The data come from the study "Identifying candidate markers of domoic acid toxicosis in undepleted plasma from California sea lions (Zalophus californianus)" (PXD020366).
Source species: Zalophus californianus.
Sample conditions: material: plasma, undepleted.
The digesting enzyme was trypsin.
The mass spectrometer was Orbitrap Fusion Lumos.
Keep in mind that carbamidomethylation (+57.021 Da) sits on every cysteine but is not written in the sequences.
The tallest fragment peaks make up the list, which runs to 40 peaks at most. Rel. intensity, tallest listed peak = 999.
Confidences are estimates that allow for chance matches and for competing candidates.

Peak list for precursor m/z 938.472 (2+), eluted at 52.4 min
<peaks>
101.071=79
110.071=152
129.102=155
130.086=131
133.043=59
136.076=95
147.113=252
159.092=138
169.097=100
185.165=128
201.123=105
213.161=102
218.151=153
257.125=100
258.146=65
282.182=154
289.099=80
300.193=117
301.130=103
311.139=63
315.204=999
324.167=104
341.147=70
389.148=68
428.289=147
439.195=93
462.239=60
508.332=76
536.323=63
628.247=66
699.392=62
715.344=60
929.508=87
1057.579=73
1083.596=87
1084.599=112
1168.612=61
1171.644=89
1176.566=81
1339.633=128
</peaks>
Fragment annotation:
ion	m/z
Imm-Q	101.071
y1-H2O	129.102
y1-NH3	130.086
Imm-C(cam)	133.043
y1	147.113
internal PA	169.097
b2	201.123
y2	218.151
internal QQ	257.125
internal LPA	282.182
internal CQ	289.099
y3	315.204
internal MQE	389.148
y4	428.289
y8	929.508
y9	1057.579
y10-NH3	1168.612
Top candidate: LSTTCQQQMQELLPAK
Conf.: 0.90
Other contenders: nothing close
Calculated mass: 1874.9230 Da; Matched intensity: 57%; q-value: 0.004; Protein: Complement factor B (CFB, A0A6J2DV32); Taxon: Zalophus californianus; Peptide ends: one end was not made by the enzyme; Order not shown by the fragments: L1-S2, T3-Q7, M9-L12